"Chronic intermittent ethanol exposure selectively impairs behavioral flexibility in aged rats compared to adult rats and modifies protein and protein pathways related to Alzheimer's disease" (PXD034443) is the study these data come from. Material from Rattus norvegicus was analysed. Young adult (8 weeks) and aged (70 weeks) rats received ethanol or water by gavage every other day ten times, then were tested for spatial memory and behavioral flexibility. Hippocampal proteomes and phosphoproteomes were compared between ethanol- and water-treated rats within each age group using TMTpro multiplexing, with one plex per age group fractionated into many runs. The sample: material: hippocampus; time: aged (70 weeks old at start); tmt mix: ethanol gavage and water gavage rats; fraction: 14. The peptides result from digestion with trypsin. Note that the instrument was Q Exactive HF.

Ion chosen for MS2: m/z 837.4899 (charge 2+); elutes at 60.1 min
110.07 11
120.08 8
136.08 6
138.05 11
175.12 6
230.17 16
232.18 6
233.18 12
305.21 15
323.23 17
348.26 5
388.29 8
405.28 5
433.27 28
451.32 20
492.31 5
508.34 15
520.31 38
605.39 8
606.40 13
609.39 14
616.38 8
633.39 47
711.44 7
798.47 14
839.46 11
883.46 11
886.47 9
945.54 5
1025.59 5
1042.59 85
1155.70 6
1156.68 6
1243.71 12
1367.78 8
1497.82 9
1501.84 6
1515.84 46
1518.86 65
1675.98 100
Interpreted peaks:
- y1 +K(+304.21), 451.32
- y2 +G, 508.34
- y3 +T, 609.39
- b1 +(+304.21)-Q, 433.27
- b2 +S, 520.31
- b3 +L, 633.39
- a1, 405.28
- a2, 492.31
- a3, 605.39
- imm. F, 120.08
- intact tag, 305.21
First choice: (+304.21)-QSLPFSTTGK(+304.21) (prob. 99%)
Modifications: a TMTpro tag on the N-terminus and a TMTpro tag on K10 | Formula: C63[13C]14H126N14[15N]4O22 | Calculated monoisotopic mass: 1672.9645 Da | Precursor mass error: +0.4 ppm | Bonds covered: 6 of 9 | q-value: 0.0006 | Precursor neutral mass: 1672.965 Da | Residues whose order the peaks leave open: P4-T7